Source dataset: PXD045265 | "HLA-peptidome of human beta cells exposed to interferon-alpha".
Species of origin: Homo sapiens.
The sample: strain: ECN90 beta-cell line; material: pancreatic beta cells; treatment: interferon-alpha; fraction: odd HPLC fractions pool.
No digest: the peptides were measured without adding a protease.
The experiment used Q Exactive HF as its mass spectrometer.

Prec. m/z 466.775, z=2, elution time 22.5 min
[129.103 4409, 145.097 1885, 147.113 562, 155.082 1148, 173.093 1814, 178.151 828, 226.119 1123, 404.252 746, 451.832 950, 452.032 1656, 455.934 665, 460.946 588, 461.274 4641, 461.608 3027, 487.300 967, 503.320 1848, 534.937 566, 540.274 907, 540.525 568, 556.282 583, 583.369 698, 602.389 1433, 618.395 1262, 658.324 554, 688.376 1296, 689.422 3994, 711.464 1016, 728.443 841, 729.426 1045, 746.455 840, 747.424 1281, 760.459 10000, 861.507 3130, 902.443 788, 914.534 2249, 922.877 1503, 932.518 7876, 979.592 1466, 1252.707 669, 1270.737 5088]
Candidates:
* ATASVVKEK | 99%
PTMs: none
Formula: C40H73N11O14
Protein: BSD domain-containing protein 1 (BSDC1, Q9NW68)
Precursor neutral mass: 931.535 Da
Peak annotations: 129.103 (y(1)-H2O), 145.097 (a(2)), 147.113 (y(1)), 155.082 (b(2)-H2O), 173.093 (b(2)), 226.119 (b(3)-H2O), 404.252 (y(3)), 503.320 (y(4)), 602.389 (y(5)), 689.422 (y(6)), 760.459 (y(7)), 861.507 (y(8))